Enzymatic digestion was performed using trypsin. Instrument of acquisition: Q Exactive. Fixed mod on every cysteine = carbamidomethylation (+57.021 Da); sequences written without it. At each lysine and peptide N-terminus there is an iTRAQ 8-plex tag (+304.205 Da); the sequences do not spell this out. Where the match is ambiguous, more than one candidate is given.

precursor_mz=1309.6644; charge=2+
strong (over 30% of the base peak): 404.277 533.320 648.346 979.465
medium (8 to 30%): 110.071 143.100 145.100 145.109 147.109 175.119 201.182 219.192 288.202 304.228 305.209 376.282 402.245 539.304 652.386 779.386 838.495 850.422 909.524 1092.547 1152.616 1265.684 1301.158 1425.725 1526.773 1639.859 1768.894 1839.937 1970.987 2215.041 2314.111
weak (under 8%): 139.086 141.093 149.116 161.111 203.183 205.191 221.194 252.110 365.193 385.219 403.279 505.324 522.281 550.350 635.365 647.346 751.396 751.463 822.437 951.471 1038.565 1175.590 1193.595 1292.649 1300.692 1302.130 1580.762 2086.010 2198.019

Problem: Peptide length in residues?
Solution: Number of residues: 20.

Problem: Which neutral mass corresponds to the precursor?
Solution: With 1.00728 as the proton mass, (m/z − 1.00728) × 2 = 2617.314 Da.

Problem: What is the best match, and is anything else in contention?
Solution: VEDMAELTCLNEASVLHNLR [0.99]

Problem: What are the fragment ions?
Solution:
y1	175.119
y2	288.202
y3	402.245
y4	539.304
y5	652.386
y6	751.463
y7	838.495
y8	909.524
y9	1038.565
y10	1152.616
y11	1265.684
y12	1425.725
y13	1526.773
y14	1639.859
y15	1768.894
y16	1839.937
y17	1970.987
y18	2086.010
y19	2215.041
b1	404.277
b2	533.320
b3	648.346
b4	779.386
b5	850.422
b6	979.465
b7	1092.547
b8	1193.595
b11	1580.762
y3-NH3	385.219
y4-NH3	522.281
y5-NH3	635.365
y19-NH3	2198.019
b8-H2O	1175.590
b18-NH3	2314.111
a1	376.282
a2	505.324
a4	751.396
a6	951.471
precursor-NH3++	1301.158
internal HN	252.110
internal LHN	365.193
imm. H	110.071
intact tag	305.209

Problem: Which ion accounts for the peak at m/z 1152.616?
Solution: The identity of the m/z 1152.616 peak is y10: the last 10 residues (NEASVLHNLR), charge 1+.

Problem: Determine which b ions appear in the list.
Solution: b1, b2, b3, b4, b5, b6, b7, b8 and b11.

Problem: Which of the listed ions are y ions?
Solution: y1, y2, y3, y4, y5, y6, y7, y8, y9, y10, y11, y12, y13, y14, y15, y16, y17, y18 and y19.